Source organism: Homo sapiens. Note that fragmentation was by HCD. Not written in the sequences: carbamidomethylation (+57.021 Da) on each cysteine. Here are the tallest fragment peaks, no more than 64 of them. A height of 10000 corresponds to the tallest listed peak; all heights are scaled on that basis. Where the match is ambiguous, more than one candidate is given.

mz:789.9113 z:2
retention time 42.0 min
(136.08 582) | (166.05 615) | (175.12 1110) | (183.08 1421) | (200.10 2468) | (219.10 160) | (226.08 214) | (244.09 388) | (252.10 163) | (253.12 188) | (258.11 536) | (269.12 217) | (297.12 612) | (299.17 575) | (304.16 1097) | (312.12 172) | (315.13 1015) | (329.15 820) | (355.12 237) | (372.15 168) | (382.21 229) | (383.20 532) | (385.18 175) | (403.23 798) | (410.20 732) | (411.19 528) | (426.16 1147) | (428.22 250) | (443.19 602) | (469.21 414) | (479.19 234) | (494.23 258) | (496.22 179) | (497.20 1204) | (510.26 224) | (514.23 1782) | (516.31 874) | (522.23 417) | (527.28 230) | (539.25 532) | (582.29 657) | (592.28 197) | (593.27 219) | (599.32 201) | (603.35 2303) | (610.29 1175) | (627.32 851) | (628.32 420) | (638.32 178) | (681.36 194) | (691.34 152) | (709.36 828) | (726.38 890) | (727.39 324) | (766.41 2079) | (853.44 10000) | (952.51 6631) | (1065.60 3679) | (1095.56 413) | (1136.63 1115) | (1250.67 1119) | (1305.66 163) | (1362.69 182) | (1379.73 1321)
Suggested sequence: AQENALVSYSLVER
Estimated probability: 99%
Theoretical neutral mass: 1577.8049 Da
Bond coverage: 12 of 13
Observed mass: 1577.808 Da
Order taken from the database: A1-Q2
Peak identities:
(136.08 582) immonium Y | (166.05 615) none | (175.12 1110) y1 | (183.08 1421) b2-NH3 | (200.10 2468) b2 | (219.10 160) none | (226.08 214) int. EN-H2O | (244.09 388) int. EN | (252.10 163) none | (253.12 188) none | (258.11 536) int. QE | (269.12 217) none | (297.12 612) int. ENA-H2O | (299.17 575) int. NAL | (304.16 1097) y2 | (312.12 172) b3-NH3 | (315.13 1015) int. ENA | (329.15 820) b3 | (355.12 237) none | (372.15 168) int. QEN | (382.21 229) none | (383.20 532) none | (385.18 175) none | (403.23 798) y3 | (410.20 732) none | (411.19 528) none | (426.16 1147) b4-NH3 | (428.22 250) int. ENAL | (443.19 602) b4 | (469.21 414) none | (479.19 234) none | (494.23 258) none | (496.22 179) b5-H2O | (497.20 1204) b5-NH3 | (510.26 224) none | (514.23 1782) b5 | (516.31 874) y4 | (522.23 417) none | (527.28 230) none | (539.25 532) none | (582.29 657) none | (592.28 197) none | (593.27 219) none | (599.32 201) a6 | (603.35 2303) y5 | (610.29 1175) b6-NH3 | (627.32 851) b6 | (628.32 420) none | (638.32 178) none | (681.36 194) y12-H2O(2+) | (691.34 152) none | (709.36 828) b7-NH3 | (726.38 890) b7 | (727.39 324) none | (766.41 2079) y6 | (853.44 10000) y7 | (952.51 6631) y8 | (1065.60 3679) y9 | (1095.56 413) none | (1136.63 1115) y10 | (1250.67 1119) y11 | (1305.66 163) none | (1362.69 182) y12-NH3 | (1379.73 1321) y12